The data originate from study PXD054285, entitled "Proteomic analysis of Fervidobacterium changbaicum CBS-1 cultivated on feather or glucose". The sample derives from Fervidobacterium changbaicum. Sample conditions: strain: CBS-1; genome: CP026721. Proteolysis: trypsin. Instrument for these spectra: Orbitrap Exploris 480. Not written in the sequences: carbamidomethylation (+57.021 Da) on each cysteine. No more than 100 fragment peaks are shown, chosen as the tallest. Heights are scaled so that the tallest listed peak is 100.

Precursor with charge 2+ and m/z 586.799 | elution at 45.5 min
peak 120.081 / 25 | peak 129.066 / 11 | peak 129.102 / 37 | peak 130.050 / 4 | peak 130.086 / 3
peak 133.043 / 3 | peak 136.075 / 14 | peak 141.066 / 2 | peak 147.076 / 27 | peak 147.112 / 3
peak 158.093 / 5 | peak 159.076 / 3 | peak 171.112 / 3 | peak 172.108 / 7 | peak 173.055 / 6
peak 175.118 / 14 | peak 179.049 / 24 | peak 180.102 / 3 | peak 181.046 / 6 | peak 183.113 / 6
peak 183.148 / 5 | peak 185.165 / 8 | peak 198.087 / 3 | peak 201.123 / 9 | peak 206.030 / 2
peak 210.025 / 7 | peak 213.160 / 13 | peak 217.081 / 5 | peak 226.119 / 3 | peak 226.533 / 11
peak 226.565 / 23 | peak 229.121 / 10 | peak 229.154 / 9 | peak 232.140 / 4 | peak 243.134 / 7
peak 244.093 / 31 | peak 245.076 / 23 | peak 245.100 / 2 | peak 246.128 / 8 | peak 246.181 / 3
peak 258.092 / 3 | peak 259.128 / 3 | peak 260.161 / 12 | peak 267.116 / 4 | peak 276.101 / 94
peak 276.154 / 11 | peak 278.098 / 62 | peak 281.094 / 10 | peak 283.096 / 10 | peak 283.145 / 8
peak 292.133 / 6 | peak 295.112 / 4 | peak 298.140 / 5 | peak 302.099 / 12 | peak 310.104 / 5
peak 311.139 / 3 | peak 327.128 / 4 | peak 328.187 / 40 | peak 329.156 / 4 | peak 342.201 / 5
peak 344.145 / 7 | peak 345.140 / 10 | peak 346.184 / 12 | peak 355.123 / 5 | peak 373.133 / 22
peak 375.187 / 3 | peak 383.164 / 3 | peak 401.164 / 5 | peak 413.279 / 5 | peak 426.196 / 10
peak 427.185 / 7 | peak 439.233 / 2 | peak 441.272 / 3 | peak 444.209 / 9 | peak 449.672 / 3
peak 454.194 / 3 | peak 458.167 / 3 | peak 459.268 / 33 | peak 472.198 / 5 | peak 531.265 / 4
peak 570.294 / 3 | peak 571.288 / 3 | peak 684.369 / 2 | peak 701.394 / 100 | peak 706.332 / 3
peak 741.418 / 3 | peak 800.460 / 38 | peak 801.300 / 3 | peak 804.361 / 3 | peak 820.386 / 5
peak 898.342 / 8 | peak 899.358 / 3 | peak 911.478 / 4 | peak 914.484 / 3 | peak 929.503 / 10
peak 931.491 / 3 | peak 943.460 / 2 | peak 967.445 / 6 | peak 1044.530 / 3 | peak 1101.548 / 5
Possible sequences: {"AGDEVLEINGR": "99%"}
Elemental formula: C48H81N15O19 | Calculated mass: 1171.5833 Da | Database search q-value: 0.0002 | Protein match: PDZ domain-containing protein (CBS1_03255, A0ABX5QR61) | Residues whose order the peaks leave open: L6-E7
Identified fragments:
  175.118 y(1)
  232.140 y(2)
  346.184 y(3)
  459.268 y(4)
  701.394 y(6)
  800.460 y(7)
  929.503 y(8)
  1044.530 y(9)
  1101.548 y(10)
  129.066 b(2)
  244.093 b(3)
  373.133 b(4)
  472.198 b(5)
  158.093 y(1)-NH3
  329.156 y(3)-NH3
  570.294 y(5)-H2O
  571.288 y(5)-NH3
  684.369 y(6)-NH3
  355.123 b(4)-H2O
  454.194 b(5)-H2O
  345.140 a(4)
  444.209 a(5)
  302.099 internal GDE
  342.201 internal EVL
  344.145 internal DEV
  401.164 internal GDEV